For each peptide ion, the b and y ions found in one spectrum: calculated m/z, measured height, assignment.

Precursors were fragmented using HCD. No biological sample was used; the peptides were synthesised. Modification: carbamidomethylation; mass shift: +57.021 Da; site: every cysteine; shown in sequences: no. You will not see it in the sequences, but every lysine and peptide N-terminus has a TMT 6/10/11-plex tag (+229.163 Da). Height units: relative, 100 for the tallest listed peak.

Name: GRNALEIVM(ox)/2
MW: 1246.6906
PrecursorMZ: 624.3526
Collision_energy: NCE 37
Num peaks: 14
166.053 20 y1
265.122 6 y2
314.690 2 b4++
371.232 6 b5++
435.753 100 b6++
443.293 1 b2
492.295 43 b7++
541.830 22 b8++
557.336 2 b3
628.373 2 b4
741.457 4 b5
870.500 44 b6
983.584 17 b7
1082.652 3 b8

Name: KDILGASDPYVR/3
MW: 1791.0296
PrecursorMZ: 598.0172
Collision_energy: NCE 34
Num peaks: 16
175.119 11 y1
294.218 1 b1++
351.731 44 b2++
408.273 12 b3++
464.815 10 b4++
493.326 7 b5++
528.845 6 b6++
534.303 84 y4
572.361 4 b7++
629.874 100 b8++
678.400 3 b9++
759.932 3 b10++
809.466 1 b11++
864.421 3 y8
977.505 2 y9
1090.589 2 y10

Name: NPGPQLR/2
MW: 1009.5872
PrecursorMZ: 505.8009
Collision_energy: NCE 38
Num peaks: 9
175.119 55 y1
288.203 7 y2
344.213 100 b1
498.287 71 b3
513.314 9 y4
570.336 10 y5
667.389 95 y6
723.399 36 b5
836.483 11 b6

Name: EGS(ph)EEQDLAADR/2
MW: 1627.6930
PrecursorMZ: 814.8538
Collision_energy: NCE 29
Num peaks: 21
175.119 75 y1
290.146 6 y2
359.213 24 b1
361.183 11 y3
416.234 12 b2
432.220 14 y4
545.304 100 y5
583.233 2 b3
660.331 10 y6
712.275 4 b4
788.390 19 y7
841.318 10 b5
917.432 13 y8
969.376 7 b6
1046.475 25 y9
1084.403 25 b7
1197.487 5 b8
1268.525 4 b9
1270.495 2 y11
1339.562 3 b10
1454.589 9 b11

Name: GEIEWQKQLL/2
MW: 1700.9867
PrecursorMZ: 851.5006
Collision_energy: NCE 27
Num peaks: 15
287.192 4 b1
416.234 18 b2
529.318 14 b3
658.361 29 b4
665.382 26 b7++
729.411 58 b8++
730.502 7 y4
785.953 100 b9++
844.440 10 b5
858.561 8 y5
972.499 8 b6
1044.640 13 y6
1173.683 8 y7
1286.767 5 y8
1415.810 2 y9

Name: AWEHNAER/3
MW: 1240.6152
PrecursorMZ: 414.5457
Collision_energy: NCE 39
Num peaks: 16
175.119 78 y1
301.207 88 b1
304.162 11 y2
313.654 22 y5++
375.199 45 y3
377.198 27 b4++
434.219 11 b5++
469.738 4 b6++
471.215 3 y7++
487.287 78 b2
489.242 100 y4
616.329 99 b3
626.300 29 y5
753.388 3 b4
755.343 7 y6
941.422 2 y7

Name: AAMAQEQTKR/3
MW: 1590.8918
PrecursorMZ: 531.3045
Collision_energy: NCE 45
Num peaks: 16
175.119 100 y1
301.207 29 b1
372.244 62 b2
381.245 14 y4++
503.285 81 b3
509.796 6 y6++
545.314 9 y7++
574.322 46 b4
610.835 10 y8++
646.353 18 y9++
702.381 27 b5
709.397 13 b9++
761.483 7 y4
831.423 17 b6
1018.584 6 y6
1089.621 5 y7